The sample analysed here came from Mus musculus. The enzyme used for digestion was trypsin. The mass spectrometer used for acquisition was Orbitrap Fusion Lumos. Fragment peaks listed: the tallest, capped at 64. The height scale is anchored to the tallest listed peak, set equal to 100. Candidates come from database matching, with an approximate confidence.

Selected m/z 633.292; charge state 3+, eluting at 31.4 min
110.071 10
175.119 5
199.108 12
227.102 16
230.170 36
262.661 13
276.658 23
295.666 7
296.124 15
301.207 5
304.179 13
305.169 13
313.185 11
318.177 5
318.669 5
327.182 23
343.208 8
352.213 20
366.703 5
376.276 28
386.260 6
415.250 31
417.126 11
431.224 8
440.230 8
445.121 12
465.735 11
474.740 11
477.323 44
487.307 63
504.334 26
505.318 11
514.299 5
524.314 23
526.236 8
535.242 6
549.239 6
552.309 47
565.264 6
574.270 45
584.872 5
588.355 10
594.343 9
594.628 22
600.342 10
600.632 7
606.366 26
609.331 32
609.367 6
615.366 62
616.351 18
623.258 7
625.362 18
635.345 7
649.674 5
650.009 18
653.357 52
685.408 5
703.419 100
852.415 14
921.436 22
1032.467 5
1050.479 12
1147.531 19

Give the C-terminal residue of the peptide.
Lysine (K).

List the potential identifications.
(tmt)-ANHTPES(ph)C(mmts)PETK(tmt)
Confidence in the match: very strong

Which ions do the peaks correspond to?
mz,ion
376.28,y1
477.32,y2
606.37,y3
703.42,y4
352.21,y4++
852.42,y5
623.26,y8++
301.21,b1
415.25,b2
552.31,b3
276.66,b3++
653.36,b4
327.18,b4++
440.23,b6++
588.36,y3-H2O
685.41,y4-H2O
343.21,y4-H2O++
921.44,y6-H3PO4
1050.48,y7-H3PO4
1147.53,y8-H3PO4
574.27,y8-H3PO4++
635.35,b4-H2O
318.18,b4-H2O++
318.67,b4-NH3++
366.70,b5-H2O++
431.22,b6-H2O++
474.74,b7-H3PO4++
549.24,b8-H3PO4++
524.31,a3
625.36,a4
600.63,parent-H3PO4+++
199.11,int. TP
227.10,int. PE
110.07,H immonium
230.17,whole tag

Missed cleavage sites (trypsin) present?
No missed sites.

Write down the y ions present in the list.
y1, y2, y3, y4, y5 and y8.